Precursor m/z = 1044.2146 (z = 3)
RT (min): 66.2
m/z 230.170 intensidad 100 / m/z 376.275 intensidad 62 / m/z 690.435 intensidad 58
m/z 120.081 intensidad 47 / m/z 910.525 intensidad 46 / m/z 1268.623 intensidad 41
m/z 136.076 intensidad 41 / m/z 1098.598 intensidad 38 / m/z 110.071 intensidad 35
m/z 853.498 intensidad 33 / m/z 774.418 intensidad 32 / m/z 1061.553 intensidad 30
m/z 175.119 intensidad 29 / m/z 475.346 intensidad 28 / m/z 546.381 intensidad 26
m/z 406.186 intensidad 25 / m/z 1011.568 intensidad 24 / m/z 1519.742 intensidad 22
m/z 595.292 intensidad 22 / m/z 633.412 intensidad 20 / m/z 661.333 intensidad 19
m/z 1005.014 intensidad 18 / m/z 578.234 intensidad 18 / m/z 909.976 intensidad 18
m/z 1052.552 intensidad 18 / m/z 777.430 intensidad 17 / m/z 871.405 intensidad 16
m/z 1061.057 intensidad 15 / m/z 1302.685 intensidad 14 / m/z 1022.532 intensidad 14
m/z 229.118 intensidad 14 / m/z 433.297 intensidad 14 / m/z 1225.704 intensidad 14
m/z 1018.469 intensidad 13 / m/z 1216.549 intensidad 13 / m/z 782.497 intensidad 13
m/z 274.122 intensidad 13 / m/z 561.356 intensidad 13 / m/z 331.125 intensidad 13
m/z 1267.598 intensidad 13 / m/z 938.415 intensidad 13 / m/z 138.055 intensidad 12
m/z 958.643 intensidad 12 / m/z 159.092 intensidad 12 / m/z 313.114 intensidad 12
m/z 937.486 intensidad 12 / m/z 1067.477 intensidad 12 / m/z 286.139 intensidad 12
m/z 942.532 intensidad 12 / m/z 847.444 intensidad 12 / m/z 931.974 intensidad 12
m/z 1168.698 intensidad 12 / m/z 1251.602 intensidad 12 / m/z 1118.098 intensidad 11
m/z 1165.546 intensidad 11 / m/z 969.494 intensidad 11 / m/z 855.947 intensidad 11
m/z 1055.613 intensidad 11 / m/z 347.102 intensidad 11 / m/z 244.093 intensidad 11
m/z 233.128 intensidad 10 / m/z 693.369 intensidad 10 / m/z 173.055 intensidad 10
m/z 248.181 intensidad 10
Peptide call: IDGASPLDK[+229.1629]VC[+57.0215]LIGC[+57.0215]GFSTGYGSAVK[+229.1629]
Probability correct: 99%
Close rivals: none close
Modifications: a TMT 6/10/11-plex tag on K9, carbamidomethylation on C11, carbamidomethylation on C15 and a TMT 6/10/11-plex tag on K26; Formula: C132[13C]8H226N32[15N]2O42S2; Theoretical neutral mass: 3129.6244 Da; Backbone bonds with an ion: 15 of 25; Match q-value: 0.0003; From protein: Alcohol dehydrogenase 1 (Adh1, P00329); Taxon: Mus musculus; Observed mass: 3129.622 Da
Assigned peaks: 230.170 -> intact tag, 376.275 -> y1, 690.435 -> y5, 120.081 -> imm F, 910.525 -> y7, 136.076 -> imm Y, 1098.598 -> y9, 853.498 -> y6, 475.346 -> y2, 546.381 -> y3, 1011.568 -> y8, 1519.742 -> y13, 633.412 -> y4, 1302.685 -> y11, 229.118 -> b2, 1225.704 -> b10, 782.497 -> internal PLDK[+229.1629]V, 331.125 -> internal DGAS, 286.139 -> b3, 942.532 -> internal PLDK[+229.1629]VC[+57.0215], 244.093 -> internal DGA, 693.369 -> b11^2

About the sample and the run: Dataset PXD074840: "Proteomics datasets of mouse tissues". Species: Mus musculus. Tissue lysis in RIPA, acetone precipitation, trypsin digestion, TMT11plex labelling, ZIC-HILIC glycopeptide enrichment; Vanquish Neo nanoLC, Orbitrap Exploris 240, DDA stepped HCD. The sample: strain: C57BL/6N; sex: male and female mixed in TMT set. Protein cleavage by trypsin. MS/MS on Orbitrap Exploris 240, fragmentation by HCD.